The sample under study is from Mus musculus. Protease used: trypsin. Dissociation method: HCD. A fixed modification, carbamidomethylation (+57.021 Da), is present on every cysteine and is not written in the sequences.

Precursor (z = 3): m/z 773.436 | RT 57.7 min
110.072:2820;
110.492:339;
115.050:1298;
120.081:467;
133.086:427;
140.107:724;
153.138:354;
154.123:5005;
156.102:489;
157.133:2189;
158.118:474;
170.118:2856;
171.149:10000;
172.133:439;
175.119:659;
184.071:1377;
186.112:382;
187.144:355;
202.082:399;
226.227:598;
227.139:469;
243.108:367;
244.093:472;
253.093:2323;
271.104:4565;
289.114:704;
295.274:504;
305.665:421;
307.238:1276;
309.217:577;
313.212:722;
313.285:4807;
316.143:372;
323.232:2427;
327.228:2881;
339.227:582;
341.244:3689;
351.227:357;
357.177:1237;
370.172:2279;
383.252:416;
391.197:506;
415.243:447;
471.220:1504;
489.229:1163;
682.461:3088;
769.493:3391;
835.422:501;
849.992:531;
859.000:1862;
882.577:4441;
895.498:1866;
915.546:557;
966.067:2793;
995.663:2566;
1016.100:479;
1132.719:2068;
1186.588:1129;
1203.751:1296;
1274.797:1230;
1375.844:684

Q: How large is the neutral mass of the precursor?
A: 2317.286 Da; that is (m/z − 1.00728) times 3.

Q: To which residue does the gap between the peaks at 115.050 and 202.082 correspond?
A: The peaks are 87.032 apart, matching serine (S) with residue mass 87.032.

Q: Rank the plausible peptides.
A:
- [+43.0058]-ASSVTLGFHTAAHLLSPLALLR (0.90)

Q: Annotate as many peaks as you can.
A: y1 (175.12); y6 (682.46); y7 (769.49); y8 (882.58); y9 (995.66); y10 (1132.72); y11 (1203.75); y12 (1274.80); y13 (1375.84); y16^2 (859.00); y17^2 (915.55); y18^2 (966.07); b1 (115.05); b2 (202.08); b3 (289.11); b5 (489.23); b12 (1186.59); y16-18^2 (849.99); b2-18 (184.07); b3-18 (271.10); b4-18 (370.17); b5-18 (471.22); Imm-H (110.07); Imm-F (120.08)